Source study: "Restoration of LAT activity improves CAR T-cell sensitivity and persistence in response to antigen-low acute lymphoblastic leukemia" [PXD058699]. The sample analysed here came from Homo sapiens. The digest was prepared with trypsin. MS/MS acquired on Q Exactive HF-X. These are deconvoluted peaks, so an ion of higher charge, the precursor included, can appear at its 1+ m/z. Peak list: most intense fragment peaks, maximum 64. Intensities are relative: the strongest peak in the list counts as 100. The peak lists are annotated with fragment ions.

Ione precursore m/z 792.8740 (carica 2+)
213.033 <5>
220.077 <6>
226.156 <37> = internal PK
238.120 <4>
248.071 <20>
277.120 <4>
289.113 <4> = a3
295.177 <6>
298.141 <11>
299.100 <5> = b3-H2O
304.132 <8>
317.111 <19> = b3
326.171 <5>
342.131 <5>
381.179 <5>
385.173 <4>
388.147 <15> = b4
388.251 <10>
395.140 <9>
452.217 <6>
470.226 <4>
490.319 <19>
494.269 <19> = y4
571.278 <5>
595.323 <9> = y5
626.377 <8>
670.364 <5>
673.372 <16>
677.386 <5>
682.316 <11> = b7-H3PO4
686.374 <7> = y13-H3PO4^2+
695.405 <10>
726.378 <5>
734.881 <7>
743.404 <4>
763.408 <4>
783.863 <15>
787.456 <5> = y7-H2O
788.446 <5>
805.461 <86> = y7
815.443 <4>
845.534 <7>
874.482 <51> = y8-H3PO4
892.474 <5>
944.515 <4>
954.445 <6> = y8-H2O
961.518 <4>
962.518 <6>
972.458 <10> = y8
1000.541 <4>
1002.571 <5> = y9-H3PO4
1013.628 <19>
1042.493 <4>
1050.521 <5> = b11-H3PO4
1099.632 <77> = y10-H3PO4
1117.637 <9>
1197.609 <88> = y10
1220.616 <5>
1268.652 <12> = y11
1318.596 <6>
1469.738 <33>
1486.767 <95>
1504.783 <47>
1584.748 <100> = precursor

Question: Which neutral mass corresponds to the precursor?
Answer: 1583.733 Da, found by subtracting 1.00728 from the m/z and multiplying the difference by 2.

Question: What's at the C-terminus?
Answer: Arginine, written R.

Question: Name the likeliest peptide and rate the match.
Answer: DSNAPKS(ph)PLTGYVR
Probability correct: 99%

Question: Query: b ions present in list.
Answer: b3 and b4.

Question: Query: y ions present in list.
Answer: y4, y5, y7, y8, y10 and y11.

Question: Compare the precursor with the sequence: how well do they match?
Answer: Since the calculated m/z is 792.8745, the error works out to -0.7 ppm.

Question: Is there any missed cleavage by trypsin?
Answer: It contains 1, located after K6.